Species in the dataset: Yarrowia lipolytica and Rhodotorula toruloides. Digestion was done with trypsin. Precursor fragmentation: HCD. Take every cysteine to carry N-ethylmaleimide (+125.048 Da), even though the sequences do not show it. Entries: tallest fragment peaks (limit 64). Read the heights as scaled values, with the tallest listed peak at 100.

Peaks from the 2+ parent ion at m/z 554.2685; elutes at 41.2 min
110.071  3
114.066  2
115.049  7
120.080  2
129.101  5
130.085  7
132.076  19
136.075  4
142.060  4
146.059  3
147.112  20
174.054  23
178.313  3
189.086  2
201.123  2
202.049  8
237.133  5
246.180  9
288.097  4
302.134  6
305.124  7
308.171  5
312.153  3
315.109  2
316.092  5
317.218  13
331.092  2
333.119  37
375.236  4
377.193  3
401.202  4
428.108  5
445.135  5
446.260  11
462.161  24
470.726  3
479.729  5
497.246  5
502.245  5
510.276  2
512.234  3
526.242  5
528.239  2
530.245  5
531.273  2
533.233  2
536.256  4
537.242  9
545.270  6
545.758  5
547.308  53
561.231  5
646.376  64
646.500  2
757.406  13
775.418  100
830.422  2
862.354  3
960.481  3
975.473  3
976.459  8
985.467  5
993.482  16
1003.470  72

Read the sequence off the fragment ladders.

The uncharged mass of the precursor at m/z 554.2685 (2+) is 1106.522 Da.

y ladder from the C-terminus, baseline water + proton = 19.018:
y1 147.112: +128.094 = K
y2 246.180: +99.068 = V
y3 317.218: +71.038 = A
y4 446.260: +129.042 = E
y5 547.308: +101.048 = T
y6 646.376: +99.068 = V
y7 775.418: +129.042 = E
y? 993.482: +218.064 = a gap consistent with A + M(+15.99), or M + S
MH+ minus the last y ion: 114.05 = N

b ions read from the N-terminal end; the starting point is a proton (1.007):
b? 333.119: +332.112 = an unresolved gap
b? 462.161: +129.042 = E
b? 561.231: +99.070 = V
b? 862.354: +301.123 = a gap consistent with D + W
Remaining mass between the last b ion and MH+ - H2O: 227.17 = a gap consistent with K + V

Together the steps give N[218.064]EVTEAVK, with each open stretch written as its mass.

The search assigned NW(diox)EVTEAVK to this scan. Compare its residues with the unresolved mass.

Gap 218.064 -> W(diox) (218.069)
Total: 1106.524 Da calculated, 1106.522 Da from the precursor.

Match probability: 90%
Assignments: y1-18 = 129.101, y1-17 = 130.085, y1 = 147.112, int(VT) = 201.123, y2 = 246.180, int(TEA) = 302.134, a2 = 305.124, b2-18 = 315.109, b2-17 = 316.092, y3 = 317.218, b2 = 333.119, int(VTEA) = 401.202, b3-17 = 445.135, y4 = 446.260, b3 = 462.161, y8^2+ = 497.246, a4 = 533.233, precursor-17^2+ = 545.758, y5 = 547.308, b4 = 561.231, y6 = 646.376, y7-18 = 757.406, y7 = 775.418, b7 = 862.354, y8-18 = 975.473, y8-17 = 976.459, y8 = 993.482